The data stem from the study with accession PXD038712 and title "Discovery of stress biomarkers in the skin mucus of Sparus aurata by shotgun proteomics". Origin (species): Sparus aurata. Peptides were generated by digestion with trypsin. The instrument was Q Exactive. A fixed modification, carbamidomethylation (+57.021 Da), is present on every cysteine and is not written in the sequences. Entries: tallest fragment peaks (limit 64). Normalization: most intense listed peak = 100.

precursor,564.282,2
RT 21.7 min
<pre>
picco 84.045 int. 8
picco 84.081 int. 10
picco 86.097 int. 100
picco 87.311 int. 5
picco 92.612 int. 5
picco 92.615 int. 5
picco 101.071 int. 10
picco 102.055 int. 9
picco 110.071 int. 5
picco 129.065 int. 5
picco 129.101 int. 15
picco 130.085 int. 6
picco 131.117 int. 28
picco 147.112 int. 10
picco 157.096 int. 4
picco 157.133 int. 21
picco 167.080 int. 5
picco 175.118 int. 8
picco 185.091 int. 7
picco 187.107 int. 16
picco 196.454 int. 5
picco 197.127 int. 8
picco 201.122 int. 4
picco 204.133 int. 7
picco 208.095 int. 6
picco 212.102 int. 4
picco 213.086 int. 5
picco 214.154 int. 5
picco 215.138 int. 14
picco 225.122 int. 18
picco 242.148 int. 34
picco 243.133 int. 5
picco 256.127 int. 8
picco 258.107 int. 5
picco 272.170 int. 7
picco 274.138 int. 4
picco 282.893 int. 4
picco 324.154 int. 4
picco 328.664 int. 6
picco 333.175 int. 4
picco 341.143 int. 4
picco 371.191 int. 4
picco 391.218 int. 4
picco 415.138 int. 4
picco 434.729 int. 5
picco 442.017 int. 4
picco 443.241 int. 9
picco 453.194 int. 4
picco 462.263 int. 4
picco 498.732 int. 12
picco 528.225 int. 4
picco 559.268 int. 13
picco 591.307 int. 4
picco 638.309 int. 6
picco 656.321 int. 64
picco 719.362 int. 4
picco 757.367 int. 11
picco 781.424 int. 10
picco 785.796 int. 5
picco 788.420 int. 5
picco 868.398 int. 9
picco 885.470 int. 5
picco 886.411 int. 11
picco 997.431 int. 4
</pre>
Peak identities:
84.045: E-H2O immonium
84.081: K-NH3 immonium
86.097: L/I immonium
101.071: Q immonium
102.055: E immonium
129.101: y1-H2O
130.085: y1-NH3
147.112: y1
187.107: y2-NH3
204.133: y2
214.154: a2
225.122: b2-NH3
242.148: b2
258.107: int. QE
324.154: int. PPE
328.664: y6++
333.175: y3
371.191: b3
453.194: int. PPEE
498.732: y9-H2O++
559.268: y5
638.309: y6-H2O
656.321: y6
757.367: y7
868.398: y8-H2O
886.411: y8
997.431: y9-NH3
Ranking:
* LQETPPEEGK	very high, 99%
Chemical formula: C48H78N12O19
Calculated mass: 1126.5506 Da
Matched intensity: 63%
Source protein: Cleavage and polyadenylation specificity factor subunit 1 (CPSF1, A0A671UN50)
Position in protein: 400-409
Organism: Sparus aurata
Order not fixed by the main ion series: L1-Q2, P6-E7